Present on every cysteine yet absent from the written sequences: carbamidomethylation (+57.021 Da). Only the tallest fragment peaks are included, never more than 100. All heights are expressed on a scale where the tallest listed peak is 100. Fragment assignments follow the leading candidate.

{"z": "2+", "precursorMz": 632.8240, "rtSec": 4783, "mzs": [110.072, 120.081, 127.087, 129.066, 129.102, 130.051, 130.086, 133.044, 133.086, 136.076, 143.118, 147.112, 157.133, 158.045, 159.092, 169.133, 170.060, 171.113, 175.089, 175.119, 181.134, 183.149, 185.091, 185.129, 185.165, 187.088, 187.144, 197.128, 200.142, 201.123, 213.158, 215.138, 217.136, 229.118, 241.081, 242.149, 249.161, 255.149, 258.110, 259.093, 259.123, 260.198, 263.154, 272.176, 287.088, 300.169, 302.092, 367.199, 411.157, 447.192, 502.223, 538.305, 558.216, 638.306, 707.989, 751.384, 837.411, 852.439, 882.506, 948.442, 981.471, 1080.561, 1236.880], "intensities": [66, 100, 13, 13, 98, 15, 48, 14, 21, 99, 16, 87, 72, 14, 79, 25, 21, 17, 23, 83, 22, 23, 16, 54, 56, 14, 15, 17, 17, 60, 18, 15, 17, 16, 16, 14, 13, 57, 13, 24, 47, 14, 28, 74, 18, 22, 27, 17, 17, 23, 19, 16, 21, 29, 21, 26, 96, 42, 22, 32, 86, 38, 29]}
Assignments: 147.112 y1, 260.198 y2, 538.305 y4, 837.411 y7, 300.169 b2, 129.102 y1-H2O, 130.086 y1-NH3, 948.442 y8-NH3, 272.176 a2, 120.081 F immonium, 159.092 W immonium
Candidate: WLQPSDFMIK
Reliability: 99%
Modifications: none
Molecular formula: C60H89N13O15S
Monoisotopic mass: 1263.6322 Da
Precursor error: +1.0 ppm
Explained intensity: 30%
Bonds covered: 5 of 9
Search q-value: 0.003
Protein match: Obscurin isoform X1 (408830, A0A7M7LMT7)
Position in protein: 5638-5647
Observed mass: 1263.633 Da

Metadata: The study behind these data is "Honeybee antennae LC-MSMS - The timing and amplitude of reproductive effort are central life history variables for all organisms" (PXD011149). The analysed material came from Apis mellifera. The enzyme used for digestion was trypsin. What were the spectra measured on? Q Exactive.